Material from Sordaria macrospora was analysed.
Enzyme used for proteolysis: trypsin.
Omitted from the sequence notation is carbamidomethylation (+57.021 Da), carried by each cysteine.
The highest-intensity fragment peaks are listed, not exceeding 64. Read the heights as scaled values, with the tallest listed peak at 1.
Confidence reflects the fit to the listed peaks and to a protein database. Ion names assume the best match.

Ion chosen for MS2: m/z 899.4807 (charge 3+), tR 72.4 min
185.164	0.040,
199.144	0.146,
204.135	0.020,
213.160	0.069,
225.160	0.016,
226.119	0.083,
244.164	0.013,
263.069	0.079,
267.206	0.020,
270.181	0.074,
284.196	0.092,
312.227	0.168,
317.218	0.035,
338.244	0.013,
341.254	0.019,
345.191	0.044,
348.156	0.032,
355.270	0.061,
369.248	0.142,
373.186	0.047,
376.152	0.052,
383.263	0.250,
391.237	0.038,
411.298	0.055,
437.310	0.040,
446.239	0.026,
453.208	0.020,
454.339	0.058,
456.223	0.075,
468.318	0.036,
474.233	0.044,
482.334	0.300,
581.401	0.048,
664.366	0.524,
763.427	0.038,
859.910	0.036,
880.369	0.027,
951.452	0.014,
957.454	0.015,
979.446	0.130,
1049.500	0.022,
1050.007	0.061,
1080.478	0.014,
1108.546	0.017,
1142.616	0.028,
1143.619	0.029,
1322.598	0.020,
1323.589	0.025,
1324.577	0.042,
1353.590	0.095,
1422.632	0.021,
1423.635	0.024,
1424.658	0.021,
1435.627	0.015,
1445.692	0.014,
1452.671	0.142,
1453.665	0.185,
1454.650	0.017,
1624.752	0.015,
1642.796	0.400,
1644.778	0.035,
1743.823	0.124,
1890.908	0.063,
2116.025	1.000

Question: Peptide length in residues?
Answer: 25 residues.

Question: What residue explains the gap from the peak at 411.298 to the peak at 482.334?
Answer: A difference of 71.036 is observed; it matches alanine (A), residue mass 71.037.

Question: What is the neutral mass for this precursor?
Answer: Taking the proton mass 1.00728 off the m/z and then multiplying by 3 gives 2695.420 Da.

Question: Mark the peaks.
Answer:
204.135: y2
317.218: y3
664.366: y6
763.427: y7
1642.796: y14
1743.823: y15
1890.908: y16
2116.025: y19
199.144: b2
312.227: b3
411.298: b4
482.334: b5
581.401: b6
1049.500: y19-H2O^2
1050.007: y19-NH3^2
454.339: a5
185.164: int(VL-CO)
213.160: int(VL)
226.119: int(PGA)
270.181: int(VAV)
284.196: int(LVA)
348.156: int(PSY)
373.186: int(PGAF)
383.263: int(VLVA)
474.233: int(PGAFT)

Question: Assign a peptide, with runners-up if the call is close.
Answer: VVLVAVPGAFTPTCQQQHVPSYLGK 0.99

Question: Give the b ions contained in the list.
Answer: b2, b3, b4, b5 and b6.

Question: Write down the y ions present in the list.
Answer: y2, y3, y6, y7, y14, y15, y16 and y19.

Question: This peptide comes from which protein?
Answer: Thioredoxin peroxidase (SMACR_02880, A0A8S8ZX63), residues 47 to 71.